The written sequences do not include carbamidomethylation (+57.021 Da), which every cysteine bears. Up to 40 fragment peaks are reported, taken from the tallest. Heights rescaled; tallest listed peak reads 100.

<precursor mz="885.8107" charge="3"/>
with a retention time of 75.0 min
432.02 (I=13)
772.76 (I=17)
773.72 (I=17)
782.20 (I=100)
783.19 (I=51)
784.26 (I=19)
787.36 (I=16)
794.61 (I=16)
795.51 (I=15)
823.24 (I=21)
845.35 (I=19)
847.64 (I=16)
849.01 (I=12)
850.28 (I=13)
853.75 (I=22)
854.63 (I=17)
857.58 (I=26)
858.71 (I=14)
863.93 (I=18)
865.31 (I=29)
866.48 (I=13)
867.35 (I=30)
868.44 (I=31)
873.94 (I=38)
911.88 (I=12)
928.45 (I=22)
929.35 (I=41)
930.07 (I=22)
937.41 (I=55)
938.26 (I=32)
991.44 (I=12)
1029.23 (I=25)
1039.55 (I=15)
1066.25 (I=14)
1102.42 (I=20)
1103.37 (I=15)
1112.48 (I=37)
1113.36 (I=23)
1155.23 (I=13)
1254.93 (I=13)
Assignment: SAKPGLQFIDNSLFAGNLPPELAQK - low, 60% or anything else - low, 40%
Observed mass: 2654.410 Da
Annotation:
| m/z | ion |
|---|---|
| 782.20 | y7 |
| 783.19 | y7 M+1 |
| 857.58 | y16(2+) |
| 928.45 | b18-H2O(2+) |
| 937.41 | b18(2+) |
| 1039.55 | b10-H2O |

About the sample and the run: Proteolytic enzyme: trypsin. Fragmentation by CID. Fragment masses are of low resolution, good to about 0.5 m/z.